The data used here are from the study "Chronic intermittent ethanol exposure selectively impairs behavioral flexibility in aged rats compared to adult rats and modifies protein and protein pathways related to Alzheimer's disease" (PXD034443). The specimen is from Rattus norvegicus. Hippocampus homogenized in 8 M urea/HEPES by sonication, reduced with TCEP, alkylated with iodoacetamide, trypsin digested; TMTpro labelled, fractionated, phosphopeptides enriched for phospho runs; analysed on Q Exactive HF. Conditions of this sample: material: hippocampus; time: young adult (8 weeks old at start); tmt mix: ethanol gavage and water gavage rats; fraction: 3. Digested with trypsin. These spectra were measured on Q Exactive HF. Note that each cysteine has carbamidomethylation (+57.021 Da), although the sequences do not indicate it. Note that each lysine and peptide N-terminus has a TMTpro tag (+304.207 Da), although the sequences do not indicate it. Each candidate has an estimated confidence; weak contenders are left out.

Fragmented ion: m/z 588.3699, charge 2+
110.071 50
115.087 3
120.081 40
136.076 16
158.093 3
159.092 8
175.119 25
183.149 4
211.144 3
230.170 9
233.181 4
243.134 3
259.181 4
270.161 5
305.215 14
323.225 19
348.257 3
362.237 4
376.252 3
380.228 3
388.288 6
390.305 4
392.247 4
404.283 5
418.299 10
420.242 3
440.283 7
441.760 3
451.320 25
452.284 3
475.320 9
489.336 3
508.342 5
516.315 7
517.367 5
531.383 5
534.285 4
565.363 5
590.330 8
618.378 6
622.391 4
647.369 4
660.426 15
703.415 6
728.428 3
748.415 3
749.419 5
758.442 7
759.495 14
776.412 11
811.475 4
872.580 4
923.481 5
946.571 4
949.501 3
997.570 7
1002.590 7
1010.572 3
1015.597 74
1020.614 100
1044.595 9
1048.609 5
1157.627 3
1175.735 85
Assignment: LLEVIER 90%
Modifications: only the fixed ones; Matched intensity: 26%; Protein: Neuronal tyrosine-phosphorylated phosphoinositide-3-kinase adaptor 1 (Nyap1, D3ZDP7); Position in protein: 774-780; Measured neutral mass: 1174.725 Da
Fragment assignments: precursor at 1175.735 | y1 at 175.119 | b3 at 660.426 | tag ion at 305.215 | b4 at 759.495 | b1 at 418.299 | y4 at 516.315 | y6 at 758.442 | b2 at 531.383 | a1 at 390.305 | b5 at 872.580 | y1-NH3 at 158.093